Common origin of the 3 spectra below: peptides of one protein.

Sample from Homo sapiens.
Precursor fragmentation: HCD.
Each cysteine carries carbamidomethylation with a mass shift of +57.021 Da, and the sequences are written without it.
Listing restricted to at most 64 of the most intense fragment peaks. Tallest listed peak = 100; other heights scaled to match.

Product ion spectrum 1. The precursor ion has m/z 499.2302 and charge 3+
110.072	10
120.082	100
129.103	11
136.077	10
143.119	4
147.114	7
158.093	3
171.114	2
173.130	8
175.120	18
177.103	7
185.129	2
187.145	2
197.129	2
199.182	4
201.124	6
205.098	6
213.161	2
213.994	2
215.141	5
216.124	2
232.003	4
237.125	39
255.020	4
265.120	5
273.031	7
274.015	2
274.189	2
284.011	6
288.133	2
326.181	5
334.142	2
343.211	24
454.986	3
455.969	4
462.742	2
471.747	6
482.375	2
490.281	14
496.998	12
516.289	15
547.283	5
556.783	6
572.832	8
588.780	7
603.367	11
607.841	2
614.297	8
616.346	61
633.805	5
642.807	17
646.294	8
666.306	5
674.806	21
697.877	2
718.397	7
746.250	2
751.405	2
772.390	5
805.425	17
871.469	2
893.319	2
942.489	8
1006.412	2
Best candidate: FGDSM(ox)HSDIFPAR (firm)
Peak annotations:
110.072  imm H
120.082  imm F
158.093  y1-NH3
175.120  y1
177.103  a2
205.098  b2
326.181  y3-NH3
343.211  y3
462.742  y8-H2O^2+
471.747  y8^2+
490.281  y4
556.783  y10-CH4SO^2+
588.780  y10^2+
603.367  y5
614.297  y11-CH4SO^2+
642.807  y12-CH4SO^2+
646.294  y11^2+
674.806  y12^2+
718.397  y6
805.425  y7
893.319  b8
942.489  y8
1006.412  b9

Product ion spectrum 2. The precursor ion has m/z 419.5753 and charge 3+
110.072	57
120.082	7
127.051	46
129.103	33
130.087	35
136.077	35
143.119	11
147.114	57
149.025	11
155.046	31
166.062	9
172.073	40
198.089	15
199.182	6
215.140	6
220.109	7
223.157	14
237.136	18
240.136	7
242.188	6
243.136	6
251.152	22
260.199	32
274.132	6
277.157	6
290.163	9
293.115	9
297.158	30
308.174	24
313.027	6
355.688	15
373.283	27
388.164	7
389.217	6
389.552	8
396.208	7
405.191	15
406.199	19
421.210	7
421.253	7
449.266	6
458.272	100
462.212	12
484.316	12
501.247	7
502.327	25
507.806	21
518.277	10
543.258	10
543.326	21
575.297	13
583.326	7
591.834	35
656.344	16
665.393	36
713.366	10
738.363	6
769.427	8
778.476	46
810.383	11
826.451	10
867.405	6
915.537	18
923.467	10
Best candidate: GNAVHLYELLK (firm)
Peak annotations:
110.072  imm H
129.103  y1-H2O
130.087  y1-NH3
136.077  imm Y
147.114  y1
155.046  b2-NH3
172.073  b2
215.140  int(EL-CO)
223.157  int(HL-CO)
237.136  int(VH)
242.188  y2-H2O
243.136  int(EL)
251.152  int(HL)
260.199  y2
277.157  int(LY)
293.115  int(YE)
308.174  int(AVH)
373.283  y3
406.199  int(LYE)
449.266  y7-H2O^2+
458.272  y7^2+
462.212  b5-NH3
484.316  y4-H2O
502.327  y4
507.806  y8^2+
543.258  int(HLYE)
543.326  y9^2+
575.297  b6-NH3
591.834  y10-NH3^2+
665.393  y5
738.363  b7-NH3
778.476  y6
867.405  b8-NH3
915.537  y7

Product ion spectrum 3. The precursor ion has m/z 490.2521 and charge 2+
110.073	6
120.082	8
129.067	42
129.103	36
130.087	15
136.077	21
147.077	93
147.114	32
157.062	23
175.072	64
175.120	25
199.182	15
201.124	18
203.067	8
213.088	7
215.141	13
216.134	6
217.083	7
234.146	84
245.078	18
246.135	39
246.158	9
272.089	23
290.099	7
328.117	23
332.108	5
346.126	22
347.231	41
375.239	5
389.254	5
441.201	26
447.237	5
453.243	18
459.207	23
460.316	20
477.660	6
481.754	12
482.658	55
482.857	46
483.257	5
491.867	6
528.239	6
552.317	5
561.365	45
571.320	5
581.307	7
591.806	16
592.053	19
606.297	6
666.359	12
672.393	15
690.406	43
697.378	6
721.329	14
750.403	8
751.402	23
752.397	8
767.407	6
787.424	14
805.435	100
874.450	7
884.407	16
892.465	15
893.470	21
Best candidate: SSDETLISK (good)
Peak annotations:
129.103  y1-H2O
130.087  y1-NH3
147.077  a2
147.114  y1
157.062  b2-H2O
175.072  b2
201.124  int(IS)
203.067  int(SD)
215.141  int(TL)
216.134  y2-H2O
217.083  int(DE-CO)
234.146  y2
245.078  int(DE)
272.089  b3-H2O
290.099  b3
328.117  int(DET-H2O)
332.108  int(SDE)
346.126  int(DET)
347.231  y3
460.316  y4
561.365  y5
672.393  y6-H2O
690.406  y6
787.424  y7-H2O
805.435  y7
874.450  y8-H2O
892.465  y8

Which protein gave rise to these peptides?
5'-nucleotidase domain-containing protein 1 (NT5DC1, Q5TFE4).

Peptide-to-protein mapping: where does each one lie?
GNAVHLYELLK (288-298), FGDSMHSDIFPAR (311-323), SSDETLISK (447-455).

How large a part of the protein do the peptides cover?
That is 33 of 455 residues, so 7%.